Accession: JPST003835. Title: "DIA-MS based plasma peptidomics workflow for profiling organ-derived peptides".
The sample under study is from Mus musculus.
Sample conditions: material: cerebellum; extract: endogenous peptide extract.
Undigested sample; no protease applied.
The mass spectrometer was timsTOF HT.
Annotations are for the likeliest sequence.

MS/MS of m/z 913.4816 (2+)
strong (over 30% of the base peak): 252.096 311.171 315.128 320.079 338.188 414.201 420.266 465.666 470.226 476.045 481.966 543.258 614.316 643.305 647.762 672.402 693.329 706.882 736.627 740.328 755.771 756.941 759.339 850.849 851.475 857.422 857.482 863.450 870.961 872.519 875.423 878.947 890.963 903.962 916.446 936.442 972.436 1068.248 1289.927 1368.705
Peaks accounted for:
m/z 672.40: y(7)
m/z 872.52: y(9)
m/z 706.88: y(14)++
m/z 315.13: b(3)
m/z 414.20: b(4)
m/z 643.31: b(6)
m/z 740.33: b(7)-H2O
m/z 936.44: b(9)-H2O
m/z 311.17: internal GPVG
Peptide candidates: {"DAQVQTDPVSIGPVGKSK": 0.90}
PTMs: none
Elemental formula: C78H132N22O28
Monoisotopic mass: 1824.9581 Da
Mass error: -5.2 ppm
Share of listed intensity explained: 24%
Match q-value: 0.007
From protein: Breast carcinoma-amplified sequence 1 homolog (Bcas1, Q80YN3)
Taxon: Mus musculus
Stretches of unproven order: D1-Q3, Q5-T6, D7-V9, S10-I11, G12-K18